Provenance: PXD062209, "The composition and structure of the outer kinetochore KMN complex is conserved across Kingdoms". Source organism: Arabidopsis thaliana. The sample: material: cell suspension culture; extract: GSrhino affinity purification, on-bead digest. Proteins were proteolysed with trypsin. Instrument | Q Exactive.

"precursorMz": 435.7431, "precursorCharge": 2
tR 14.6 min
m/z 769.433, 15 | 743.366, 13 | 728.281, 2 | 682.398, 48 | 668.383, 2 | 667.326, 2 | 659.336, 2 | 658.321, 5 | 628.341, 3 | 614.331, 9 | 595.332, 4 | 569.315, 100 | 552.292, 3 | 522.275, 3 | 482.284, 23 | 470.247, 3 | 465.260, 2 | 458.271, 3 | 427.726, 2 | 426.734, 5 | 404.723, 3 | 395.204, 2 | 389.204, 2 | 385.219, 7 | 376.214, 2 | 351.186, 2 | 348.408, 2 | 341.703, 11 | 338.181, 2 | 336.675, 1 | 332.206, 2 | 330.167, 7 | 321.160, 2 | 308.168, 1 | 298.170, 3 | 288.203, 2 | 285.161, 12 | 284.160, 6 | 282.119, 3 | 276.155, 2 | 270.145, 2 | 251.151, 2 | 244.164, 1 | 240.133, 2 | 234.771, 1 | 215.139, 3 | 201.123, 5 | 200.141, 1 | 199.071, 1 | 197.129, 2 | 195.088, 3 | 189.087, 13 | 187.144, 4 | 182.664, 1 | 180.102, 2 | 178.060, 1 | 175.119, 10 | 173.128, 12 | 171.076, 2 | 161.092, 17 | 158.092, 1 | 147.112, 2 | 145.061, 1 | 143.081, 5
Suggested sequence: TSISGHLR
ID confidence: 0.99
Modifications: none; Calculated monoisotopic mass: 869.4719 Da; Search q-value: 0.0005
Marked peaks: 145.061 internal-SG; 158.092 y1-NH3+; 161.092 a2+; 171.076 b2-H2O+; 173.128 internal-SI-CO; 175.119 y1+; 189.087 b2+; 195.088 internal-GH; 201.123 internal-SI; 251.151 internal-HL; 276.155 y5-H2O++; 282.119 internal-SGH; 284.160 b3-H2O+; 285.161 y5++; 288.203 y2+; 341.703 y6++; 376.214 y7-H2O++; 385.219 y7++; 389.204 b4+; 395.204 internal-ISGH; 426.734 parent-H2O++; 465.260 y4-NH3+; 482.284 y4+; 552.292 y5-NH3+; 569.315 y5+; 682.398 y6+; 769.433 y7+